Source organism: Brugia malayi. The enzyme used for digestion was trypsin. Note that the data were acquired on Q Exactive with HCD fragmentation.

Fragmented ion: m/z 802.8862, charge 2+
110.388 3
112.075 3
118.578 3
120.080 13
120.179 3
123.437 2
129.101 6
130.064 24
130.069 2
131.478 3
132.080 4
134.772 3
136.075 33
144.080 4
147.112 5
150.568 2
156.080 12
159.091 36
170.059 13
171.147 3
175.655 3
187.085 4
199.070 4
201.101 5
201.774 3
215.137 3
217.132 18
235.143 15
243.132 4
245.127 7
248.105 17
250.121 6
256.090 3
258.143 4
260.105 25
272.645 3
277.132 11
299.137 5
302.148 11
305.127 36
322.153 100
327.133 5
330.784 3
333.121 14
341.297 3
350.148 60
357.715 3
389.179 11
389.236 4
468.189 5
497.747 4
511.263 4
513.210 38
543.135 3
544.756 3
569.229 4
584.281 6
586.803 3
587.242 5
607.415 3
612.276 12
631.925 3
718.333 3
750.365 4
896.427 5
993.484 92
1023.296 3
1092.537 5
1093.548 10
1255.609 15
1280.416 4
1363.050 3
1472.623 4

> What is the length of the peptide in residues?
A total of 13 residues.

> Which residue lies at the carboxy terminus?
The residue is lysine (K).

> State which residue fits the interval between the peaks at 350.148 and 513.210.
The match is tyrosine (Y): gap 163.062, residue mass 163.063.

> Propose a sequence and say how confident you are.
1. WYYVPFGSSEIEK - high

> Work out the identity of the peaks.
147.112 (y1); 389.236 (y3); 896.427 (y8); 993.484 (y9); 1092.537 (y10); 1255.609 (y11); 350.148 (b2); 513.210 (b3); 612.276 (b4); 129.101 (y1-H2O); 258.143 (y2-H2O); 322.153 (a2); 584.281 (a4); 215.137 (internal-EI-CO); 217.132 (internal-PF-CO); 243.132 (internal-EI); 245.127 (internal-PF); 299.137 (internal-YY-CO); 302.148 (internal-PFG); 327.133 (internal-YY); 389.179 (internal-PFGS); 120.080 (Imm-F); 136.075 (Imm-Y); 159.091 (Imm-W)

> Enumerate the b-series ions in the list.
b2, b3 and b4.

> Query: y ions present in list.
y1, y3, y8, y9, y10 and y11.